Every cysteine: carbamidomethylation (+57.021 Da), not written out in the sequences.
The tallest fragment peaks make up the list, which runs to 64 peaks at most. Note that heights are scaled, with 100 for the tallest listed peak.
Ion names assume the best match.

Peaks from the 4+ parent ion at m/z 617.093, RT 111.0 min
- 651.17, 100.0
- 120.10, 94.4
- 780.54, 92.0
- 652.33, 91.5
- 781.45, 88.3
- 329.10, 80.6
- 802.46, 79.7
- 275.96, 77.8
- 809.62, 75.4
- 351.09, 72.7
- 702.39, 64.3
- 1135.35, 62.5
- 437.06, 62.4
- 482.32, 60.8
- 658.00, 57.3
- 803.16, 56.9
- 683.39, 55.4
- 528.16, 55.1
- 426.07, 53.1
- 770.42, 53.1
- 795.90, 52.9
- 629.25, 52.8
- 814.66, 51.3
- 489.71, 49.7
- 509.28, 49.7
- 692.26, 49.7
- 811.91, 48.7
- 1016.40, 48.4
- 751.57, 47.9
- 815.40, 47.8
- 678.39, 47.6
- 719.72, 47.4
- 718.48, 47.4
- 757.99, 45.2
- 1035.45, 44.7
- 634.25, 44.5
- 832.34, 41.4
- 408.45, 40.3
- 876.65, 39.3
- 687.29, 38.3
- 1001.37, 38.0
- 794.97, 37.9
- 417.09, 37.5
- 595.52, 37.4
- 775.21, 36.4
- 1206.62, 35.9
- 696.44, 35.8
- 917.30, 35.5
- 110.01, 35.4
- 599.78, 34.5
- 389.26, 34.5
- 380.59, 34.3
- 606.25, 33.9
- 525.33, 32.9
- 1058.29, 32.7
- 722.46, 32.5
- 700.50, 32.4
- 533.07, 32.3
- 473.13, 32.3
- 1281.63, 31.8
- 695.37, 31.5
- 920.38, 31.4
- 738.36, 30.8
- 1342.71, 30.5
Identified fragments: y9 1016.40, y12++ 687.29, b3 389.26, b6 702.39, b7 815.40, b10 1206.62, y2 or b2 275.96, F immonium 120.10
Possible identities:
* M[Oxidation]KISILLMFLWGLSCALPVTR, 0.55
Observed mass: 2464.343 Da

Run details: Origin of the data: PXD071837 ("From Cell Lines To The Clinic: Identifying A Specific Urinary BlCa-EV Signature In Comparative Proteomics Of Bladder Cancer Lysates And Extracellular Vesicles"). The material is from Homo sapiens. The peptides result from digestion with trypsin. The fragmentation method was HCD, and the measurements were made on Orbitrap Eclipse. Fragment tolerance: 0.5 m/z.